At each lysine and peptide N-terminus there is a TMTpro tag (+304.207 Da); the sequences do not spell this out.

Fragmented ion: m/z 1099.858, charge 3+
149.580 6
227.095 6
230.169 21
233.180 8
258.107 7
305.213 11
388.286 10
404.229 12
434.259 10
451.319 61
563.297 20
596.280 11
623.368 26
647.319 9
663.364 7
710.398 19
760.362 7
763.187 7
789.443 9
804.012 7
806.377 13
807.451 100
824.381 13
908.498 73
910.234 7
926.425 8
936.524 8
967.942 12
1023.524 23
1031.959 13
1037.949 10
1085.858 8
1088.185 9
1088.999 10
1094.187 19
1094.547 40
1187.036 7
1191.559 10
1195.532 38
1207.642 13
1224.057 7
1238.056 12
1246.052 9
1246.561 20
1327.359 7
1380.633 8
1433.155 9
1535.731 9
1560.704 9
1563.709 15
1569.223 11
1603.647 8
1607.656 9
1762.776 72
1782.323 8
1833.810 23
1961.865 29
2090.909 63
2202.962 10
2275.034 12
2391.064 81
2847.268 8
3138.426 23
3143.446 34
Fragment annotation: 451.319 [y1 +K] | 623.368 [y3 +GD] | 710.398 [y4 +S] | 807.451 [y5 +P] | 404.229 [y5²⁺] | 908.498 [y6 +T] | 1023.524 [y7 +D] | 1207.642 [y9 +IA] | 434.259 [b1 +E] | 563.297 [b2 +E] | 806.377 [b5 +GGE] | 1191.559 [b8 +NRD] | 596.280 [b8²⁺] | 824.381 [b12²⁺] | 1762.776 [b13 +D] | 1833.810 [b14 +A] | 1961.865 [b15 +Q] | 2090.909 [b16 +E] | 2275.034 [b18 +IA] | 1195.532 [b19²⁺ +D] | 1246.052 [b20²⁺ +T] | 789.443 [y5-H2O] | 1094.187 [p-NH3³⁺] | 258.107 [internal QE] | 305.213 [intact tag] | 1246.561 [b20²⁺+i]
Match: EEGGENRDQAQEDAQEIADTPSGDK
How sure: 0.99
Also possible: none
Chemical formula: C121[13C]14H215N35[15N]4O56; Calculated monoisotopic mass: 3296.5526 Da; Backbone bonds with an ion: 15 of 24; Protein's organism: Mus musculus; Measured neutral mass: 3296.552 Da

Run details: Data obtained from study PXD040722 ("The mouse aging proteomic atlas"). The analysed material came from Mus musculus. Recorded for this sample: strain: C57BL/6J; genotype: wild type; mixed in run: ages 6, 15, 24 and 30 months. The protein sample was treated with trypsin for digestion. Measurements were performed with Orbitrap Fusion Lumos as the instrument.